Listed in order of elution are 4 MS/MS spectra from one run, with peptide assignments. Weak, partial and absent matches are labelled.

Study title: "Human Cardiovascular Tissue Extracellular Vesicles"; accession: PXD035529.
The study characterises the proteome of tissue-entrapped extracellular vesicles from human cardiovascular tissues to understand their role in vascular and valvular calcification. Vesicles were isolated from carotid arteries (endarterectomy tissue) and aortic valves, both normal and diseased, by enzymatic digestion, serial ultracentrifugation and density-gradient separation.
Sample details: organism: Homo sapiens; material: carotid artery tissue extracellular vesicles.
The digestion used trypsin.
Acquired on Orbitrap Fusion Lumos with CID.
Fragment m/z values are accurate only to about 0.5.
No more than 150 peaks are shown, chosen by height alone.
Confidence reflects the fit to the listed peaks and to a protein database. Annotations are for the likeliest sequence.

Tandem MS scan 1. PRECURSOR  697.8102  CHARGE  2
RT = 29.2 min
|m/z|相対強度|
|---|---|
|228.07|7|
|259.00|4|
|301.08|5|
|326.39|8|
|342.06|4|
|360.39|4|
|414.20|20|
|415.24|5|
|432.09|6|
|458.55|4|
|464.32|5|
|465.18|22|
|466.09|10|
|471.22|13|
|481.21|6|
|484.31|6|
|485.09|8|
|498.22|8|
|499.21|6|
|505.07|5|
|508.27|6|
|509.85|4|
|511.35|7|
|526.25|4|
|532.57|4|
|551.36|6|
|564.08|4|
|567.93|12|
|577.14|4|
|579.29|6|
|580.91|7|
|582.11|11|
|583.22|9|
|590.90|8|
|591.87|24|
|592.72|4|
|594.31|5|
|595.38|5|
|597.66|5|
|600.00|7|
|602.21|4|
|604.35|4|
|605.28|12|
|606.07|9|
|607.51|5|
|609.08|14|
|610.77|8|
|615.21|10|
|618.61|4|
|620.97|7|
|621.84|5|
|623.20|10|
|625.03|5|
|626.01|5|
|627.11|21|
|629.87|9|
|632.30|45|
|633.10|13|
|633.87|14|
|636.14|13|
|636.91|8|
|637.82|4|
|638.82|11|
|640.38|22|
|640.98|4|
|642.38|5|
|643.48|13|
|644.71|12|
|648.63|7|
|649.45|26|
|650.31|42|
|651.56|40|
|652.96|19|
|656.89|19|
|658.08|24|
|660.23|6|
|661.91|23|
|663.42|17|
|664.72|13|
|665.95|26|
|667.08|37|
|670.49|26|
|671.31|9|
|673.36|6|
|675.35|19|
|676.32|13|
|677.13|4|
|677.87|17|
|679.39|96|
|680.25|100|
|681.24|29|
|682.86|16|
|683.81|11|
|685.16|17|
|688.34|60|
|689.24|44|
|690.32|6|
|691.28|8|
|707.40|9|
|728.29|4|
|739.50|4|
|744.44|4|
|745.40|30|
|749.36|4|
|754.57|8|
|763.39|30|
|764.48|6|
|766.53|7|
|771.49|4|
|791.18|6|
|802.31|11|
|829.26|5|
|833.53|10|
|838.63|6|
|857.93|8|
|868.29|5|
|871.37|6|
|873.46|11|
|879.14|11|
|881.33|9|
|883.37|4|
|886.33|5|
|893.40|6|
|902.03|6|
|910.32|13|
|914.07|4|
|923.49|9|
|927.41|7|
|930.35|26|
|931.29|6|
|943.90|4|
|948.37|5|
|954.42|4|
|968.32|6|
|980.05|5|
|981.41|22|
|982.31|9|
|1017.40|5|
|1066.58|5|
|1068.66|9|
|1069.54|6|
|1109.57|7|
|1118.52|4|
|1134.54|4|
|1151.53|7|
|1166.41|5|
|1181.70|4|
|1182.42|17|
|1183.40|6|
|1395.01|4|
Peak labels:
  414.20 b4
  415.24 b4 isotope
  465.18 y4
  615.21 b6-NH3
  632.30 b6
  650.31 y6
  688.34 p-H2O^2
  728.29 b7-NH3
  745.40 b7
  763.39 y7
  764.48 y7 isotope
  802.31 b8
  893.40 y8-NH3
  910.32 y8
  930.35 b9
  931.29 b9 isotope
  981.41 y9
  982.31 y9 isotope
  1017.40 b10
  1109.57 y10
  1118.52 b11
Suggested sequence: GEVQAM[Oxidation]LGQSTEE - very strong
Monoisotopic mass: 1393.6031 Da | Precursor mass error: +2.0 ppm | From protein: Apolipoprotein E (APOE, P02649)

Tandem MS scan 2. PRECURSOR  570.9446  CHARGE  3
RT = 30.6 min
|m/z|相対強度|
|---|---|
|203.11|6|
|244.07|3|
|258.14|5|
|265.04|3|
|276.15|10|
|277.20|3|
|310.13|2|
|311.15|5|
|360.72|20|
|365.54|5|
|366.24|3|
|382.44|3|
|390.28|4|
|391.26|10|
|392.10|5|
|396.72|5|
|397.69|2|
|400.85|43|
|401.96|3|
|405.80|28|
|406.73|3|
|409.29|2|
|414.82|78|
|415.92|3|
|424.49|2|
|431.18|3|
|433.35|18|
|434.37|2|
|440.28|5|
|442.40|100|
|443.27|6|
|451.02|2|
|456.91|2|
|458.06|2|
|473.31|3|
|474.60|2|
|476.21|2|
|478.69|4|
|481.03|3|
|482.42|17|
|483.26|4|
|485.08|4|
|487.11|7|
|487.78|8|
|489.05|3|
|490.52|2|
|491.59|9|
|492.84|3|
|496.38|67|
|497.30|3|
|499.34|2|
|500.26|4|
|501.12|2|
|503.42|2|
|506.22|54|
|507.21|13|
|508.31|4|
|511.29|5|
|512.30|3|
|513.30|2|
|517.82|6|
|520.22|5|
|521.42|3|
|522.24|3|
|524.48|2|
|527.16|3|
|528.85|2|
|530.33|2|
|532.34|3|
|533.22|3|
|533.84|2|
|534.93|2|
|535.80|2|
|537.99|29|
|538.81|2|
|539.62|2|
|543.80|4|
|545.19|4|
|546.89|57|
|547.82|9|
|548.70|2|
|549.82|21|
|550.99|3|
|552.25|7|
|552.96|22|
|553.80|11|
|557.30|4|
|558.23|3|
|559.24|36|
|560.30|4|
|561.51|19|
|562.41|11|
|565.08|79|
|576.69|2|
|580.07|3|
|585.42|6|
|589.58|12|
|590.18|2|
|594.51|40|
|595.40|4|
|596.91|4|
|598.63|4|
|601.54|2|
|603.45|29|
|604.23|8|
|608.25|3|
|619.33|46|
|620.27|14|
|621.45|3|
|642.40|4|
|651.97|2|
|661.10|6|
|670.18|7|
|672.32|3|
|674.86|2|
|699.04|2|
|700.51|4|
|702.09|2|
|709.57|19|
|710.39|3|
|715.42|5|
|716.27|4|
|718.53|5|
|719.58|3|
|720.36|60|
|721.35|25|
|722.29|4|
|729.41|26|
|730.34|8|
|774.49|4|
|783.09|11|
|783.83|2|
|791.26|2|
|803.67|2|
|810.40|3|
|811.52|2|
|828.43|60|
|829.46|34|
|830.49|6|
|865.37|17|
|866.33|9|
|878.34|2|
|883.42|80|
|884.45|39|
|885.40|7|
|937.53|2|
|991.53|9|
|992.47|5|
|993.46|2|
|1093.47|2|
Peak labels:
  276.15 y2
  360.72 y6^2
  391.26 y3
  405.80 b8-H2O^2
  414.82 b8^2
  433.35 y7-H2O^2
  442.40 y7^2
  491.59 y8^2
  496.38 b9^2
  500.26 b4
  506.22 y4
  507.21 y4 isotope
  537.99 b10-H2O^2
  546.89 b10^2
  557.30 b5
  565.08 p-H2O^3
  594.51 b11-H2O^2
  603.45 b11^2
  619.33 y5
  620.27 y5 isotope
  672.32 b6
  709.57 b13-H2O^2
  720.36 y6
  729.41 b7
  730.34 b7 isotope
  783.09 b14^2
  828.43 b8
  829.46 b8 isotope
  865.37 y7-H2O
  866.33 y7-H2O isotope
  883.42 y7
  884.45 y7 isotope
  991.53 b9
  992.47 b9 isotope
Suggested sequence: LRTEGDGVYTLN[Deamidated]N[Deamidated]EK - very strong
Monoisotopic mass: 1709.8108 Da | Precursor mass error: +0.7 ppm | From protein: Haptoglobin (HP, P00738)

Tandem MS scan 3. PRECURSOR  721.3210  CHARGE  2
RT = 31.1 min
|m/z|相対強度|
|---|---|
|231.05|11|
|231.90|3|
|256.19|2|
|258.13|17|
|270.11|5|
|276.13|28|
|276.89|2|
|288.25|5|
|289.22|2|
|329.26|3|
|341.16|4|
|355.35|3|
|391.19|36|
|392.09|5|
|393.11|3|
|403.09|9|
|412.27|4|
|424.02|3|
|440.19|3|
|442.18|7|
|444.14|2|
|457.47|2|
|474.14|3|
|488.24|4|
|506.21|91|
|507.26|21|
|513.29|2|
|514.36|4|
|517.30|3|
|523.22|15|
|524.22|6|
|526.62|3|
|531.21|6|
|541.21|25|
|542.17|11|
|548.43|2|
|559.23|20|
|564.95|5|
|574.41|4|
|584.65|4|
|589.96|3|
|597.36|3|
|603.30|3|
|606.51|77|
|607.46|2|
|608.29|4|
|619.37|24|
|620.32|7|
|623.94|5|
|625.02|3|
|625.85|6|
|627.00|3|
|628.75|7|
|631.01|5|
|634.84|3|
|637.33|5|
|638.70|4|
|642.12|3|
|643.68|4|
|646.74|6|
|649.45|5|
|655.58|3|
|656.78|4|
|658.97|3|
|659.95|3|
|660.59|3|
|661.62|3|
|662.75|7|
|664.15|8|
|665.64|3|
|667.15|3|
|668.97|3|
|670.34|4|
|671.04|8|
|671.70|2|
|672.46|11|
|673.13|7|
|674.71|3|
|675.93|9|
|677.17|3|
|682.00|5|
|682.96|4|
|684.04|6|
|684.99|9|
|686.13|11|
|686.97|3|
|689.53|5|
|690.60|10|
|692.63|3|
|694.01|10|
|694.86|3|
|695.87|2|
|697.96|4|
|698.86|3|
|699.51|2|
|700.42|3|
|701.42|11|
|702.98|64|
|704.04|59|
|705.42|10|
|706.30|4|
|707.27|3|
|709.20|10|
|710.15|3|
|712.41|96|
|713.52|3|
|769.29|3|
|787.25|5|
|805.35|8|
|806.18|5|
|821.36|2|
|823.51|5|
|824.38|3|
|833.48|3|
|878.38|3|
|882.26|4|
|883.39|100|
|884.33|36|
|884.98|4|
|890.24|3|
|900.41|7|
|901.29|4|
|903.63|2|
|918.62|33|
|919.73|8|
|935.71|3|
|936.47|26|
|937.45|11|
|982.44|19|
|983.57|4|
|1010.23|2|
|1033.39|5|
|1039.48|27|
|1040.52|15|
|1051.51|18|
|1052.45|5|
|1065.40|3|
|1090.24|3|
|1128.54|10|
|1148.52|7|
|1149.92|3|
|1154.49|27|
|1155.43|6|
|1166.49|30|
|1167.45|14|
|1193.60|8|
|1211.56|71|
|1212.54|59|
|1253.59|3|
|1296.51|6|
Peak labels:
  231.05 b2
  258.13 y2-H2O
  270.11 b3-H2O
  276.13 y2
  391.19 y3
  392.09 y3 isotope
  403.09 b4
  488.24 y4-H2O
  506.21 y4
  507.26 y4 isotope
  541.21 b6-H2O
  542.17 b6-H2O isotope
  559.23 b6
  606.51 y11^2
  619.37 y5
  620.32 y5 isotope
  712.41 p-H2O^2
  805.35 b8-H2O
  806.18 b8-H2O isotope
  883.39 y7
  884.33 y7 isotope
  936.47 b9
  937.45 b9 isotope
  982.44 y8
  983.57 y8 isotope
  1039.48 y9
  1040.52 y9 isotope
  1051.51 b10
  1052.45 b10 isotope
  1148.52 b11-H2O
  1154.49 y10
  1155.43 y10 isotope
  1166.49 b11
  1167.45 b11 isotope
  1211.56 y11
  1212.54 y11 isotope
Suggested sequence: TEGDGVYTLN[Deamidated]N[Deamidated]EK - very strong
Monoisotopic mass: 1440.6256 Da | Precursor mass error: +1.3 ppm | From protein: Haptoglobin (HP, P00738)

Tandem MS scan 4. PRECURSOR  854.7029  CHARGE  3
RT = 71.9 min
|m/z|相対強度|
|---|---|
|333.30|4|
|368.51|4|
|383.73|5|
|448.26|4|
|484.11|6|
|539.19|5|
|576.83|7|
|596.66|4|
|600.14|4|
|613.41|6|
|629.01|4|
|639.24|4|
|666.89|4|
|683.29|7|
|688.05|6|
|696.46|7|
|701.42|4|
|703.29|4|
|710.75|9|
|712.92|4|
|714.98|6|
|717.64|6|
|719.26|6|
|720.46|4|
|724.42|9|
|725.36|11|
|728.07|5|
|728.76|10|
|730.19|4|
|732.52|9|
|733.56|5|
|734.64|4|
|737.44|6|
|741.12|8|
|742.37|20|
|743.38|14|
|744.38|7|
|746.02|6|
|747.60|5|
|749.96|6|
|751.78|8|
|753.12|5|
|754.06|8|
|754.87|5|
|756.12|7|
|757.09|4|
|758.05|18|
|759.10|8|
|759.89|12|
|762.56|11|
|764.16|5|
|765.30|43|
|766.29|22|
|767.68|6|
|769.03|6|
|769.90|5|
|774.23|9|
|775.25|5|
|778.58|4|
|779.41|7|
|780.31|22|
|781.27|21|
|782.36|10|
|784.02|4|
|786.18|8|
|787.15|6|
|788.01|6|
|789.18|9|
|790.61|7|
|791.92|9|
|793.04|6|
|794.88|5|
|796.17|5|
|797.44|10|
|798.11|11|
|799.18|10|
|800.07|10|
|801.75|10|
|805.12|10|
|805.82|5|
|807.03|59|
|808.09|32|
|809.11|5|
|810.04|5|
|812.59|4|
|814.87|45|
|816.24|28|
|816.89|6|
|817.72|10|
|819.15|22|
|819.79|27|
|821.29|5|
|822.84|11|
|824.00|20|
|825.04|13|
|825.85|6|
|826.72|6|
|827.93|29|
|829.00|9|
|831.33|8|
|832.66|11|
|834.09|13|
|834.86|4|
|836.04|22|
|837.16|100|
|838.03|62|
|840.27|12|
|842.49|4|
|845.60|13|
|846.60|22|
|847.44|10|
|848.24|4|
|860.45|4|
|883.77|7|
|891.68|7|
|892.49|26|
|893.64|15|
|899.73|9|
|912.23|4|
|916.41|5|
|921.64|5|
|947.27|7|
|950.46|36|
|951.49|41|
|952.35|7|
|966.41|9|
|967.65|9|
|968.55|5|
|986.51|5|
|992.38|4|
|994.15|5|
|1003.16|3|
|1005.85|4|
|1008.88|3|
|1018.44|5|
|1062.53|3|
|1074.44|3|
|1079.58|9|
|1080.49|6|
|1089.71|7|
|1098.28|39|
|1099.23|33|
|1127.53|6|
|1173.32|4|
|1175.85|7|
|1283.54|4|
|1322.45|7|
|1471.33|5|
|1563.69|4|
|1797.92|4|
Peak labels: no ion series assigned
Suggested sequence: unidentified